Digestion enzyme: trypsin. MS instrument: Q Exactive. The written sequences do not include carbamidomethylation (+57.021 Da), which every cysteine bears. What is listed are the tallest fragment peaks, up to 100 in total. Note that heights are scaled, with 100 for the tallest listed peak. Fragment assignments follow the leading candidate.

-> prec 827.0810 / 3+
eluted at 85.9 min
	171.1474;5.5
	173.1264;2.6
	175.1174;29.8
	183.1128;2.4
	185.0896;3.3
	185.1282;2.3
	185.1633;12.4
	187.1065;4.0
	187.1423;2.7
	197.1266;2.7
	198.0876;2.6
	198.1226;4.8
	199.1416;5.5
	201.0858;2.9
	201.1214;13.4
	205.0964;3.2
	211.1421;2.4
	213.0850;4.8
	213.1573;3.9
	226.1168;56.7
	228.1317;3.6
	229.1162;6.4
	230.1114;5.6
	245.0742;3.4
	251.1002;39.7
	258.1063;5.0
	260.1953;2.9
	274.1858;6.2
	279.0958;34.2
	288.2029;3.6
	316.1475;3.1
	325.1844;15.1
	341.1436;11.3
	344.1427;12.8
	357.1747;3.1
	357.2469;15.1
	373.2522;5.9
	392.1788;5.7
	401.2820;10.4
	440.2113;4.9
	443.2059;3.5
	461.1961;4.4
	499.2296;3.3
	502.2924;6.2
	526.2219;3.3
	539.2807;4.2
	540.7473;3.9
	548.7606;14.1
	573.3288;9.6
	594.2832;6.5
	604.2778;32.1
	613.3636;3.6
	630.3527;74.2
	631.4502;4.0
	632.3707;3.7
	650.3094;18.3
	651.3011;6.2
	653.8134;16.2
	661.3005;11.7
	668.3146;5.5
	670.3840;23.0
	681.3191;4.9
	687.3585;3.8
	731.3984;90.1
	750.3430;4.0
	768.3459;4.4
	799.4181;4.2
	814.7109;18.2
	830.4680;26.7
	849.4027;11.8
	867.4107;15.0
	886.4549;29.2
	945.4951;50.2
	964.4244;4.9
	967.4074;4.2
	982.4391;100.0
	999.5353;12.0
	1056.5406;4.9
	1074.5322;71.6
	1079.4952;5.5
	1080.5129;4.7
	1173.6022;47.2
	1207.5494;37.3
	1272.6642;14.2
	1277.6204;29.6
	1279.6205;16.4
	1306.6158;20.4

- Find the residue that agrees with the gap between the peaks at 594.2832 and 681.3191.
  The gap amounts to 87.0359; the matching residue is serine (S) at residue mass 87.0320.

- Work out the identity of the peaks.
    175.12 y1
  274.19 y2
  373.25 y3
  502.29 y4
  573.33 y5
  630.35 y6
  731.40 y7
  830.47 y8
  945.50 y9
  1074.53 y10
  1173.60 y11
  1272.66 y12
  213.16 b2
  594.28 b5
  681.32 b6
  768.35 b7
  867.41 b8
  982.44 b9
  1079.50 b10
  1207.55 b11
  604.28 b11^2
  1306.62 b12
  653.81 b12^2
  750.34 b7-18
  849.40 b8-18
  964.42 b9-18
  185.16 a2
  171.15 int(VV-28)
  173.13 int(VT-28)
  183.11 int(VT-18)
  185.09 int(DP-28)
  187.11 int(SV)
  198.12 int(PQ-28)
  199.14 int(VV)
  201.09 int(AE)
  201.12 int(VT)
  213.09 int(DP)
  226.12 int(PQ)
  228.13 int(QV)
  229.12 int(LD)
  230.11 int(TGA)
  245.07 int(DE)
  258.11 int(GAE)
  316.15 int(DVT)
  325.18 int(PQV)
  341.14 int(DPQ)
  344.14 int(VED)
  357.17 int(GAEV)
  440.21 int(VDPQ)
  668.31 int(PQVVED)

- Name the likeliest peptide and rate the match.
  VLDEHSSVDPQVVEDVTGAEVVR - 99%

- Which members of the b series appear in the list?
  b2, b5, b6, b7, b8, b9, b10, b11 and b12.

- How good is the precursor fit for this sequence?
  The calculated value is m/z 827.0819, and the resulting error is -1.1 ppm.